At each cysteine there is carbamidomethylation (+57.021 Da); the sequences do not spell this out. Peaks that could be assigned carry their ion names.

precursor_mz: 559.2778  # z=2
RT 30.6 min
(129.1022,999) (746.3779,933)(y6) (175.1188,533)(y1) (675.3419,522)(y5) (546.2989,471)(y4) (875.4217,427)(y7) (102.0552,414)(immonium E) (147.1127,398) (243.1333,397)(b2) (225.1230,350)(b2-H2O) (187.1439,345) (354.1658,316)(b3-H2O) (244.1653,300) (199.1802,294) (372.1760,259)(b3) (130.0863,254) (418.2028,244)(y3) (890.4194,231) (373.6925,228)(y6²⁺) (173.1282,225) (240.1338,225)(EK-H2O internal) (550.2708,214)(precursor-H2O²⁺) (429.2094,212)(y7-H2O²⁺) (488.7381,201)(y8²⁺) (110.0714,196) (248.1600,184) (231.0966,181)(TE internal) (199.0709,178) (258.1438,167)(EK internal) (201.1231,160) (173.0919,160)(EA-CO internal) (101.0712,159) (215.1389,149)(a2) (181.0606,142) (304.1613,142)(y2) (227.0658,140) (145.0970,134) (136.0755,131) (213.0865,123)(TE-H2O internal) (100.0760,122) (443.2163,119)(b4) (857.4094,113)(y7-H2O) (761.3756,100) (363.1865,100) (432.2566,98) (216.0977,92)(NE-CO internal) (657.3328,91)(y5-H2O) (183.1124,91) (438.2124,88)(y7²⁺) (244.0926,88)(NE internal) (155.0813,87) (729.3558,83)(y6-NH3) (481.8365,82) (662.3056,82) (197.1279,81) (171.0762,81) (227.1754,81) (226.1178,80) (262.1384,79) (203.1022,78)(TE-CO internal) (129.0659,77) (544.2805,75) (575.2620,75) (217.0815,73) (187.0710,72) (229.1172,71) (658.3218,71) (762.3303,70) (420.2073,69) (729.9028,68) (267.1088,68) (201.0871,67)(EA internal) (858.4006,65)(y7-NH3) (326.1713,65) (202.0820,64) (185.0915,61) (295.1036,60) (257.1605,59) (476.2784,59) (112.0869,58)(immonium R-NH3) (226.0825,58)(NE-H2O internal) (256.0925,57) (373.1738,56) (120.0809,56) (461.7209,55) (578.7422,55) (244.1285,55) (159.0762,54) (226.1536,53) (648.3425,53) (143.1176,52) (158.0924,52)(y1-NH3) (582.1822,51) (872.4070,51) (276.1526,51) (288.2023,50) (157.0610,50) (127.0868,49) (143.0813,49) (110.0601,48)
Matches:
1. (fo)-ITEAEKNER - highly likely
Theoretical neutral mass: 1116.5411 Da
Error: -0.1 ppm
Protein: Ezrin (EZR, P15311)
Species: Homo sapiens
Order not shown by the fragments: none

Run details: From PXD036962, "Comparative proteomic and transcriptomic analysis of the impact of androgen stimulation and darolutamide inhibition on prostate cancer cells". The material is from Homo sapiens. Experimental condition: strain: VCaP; material: prostate cancer cell line. The digestion used trypsin. Tandem mass spectra were obtained on Q Exactive Plus by means of HCD fragmentation.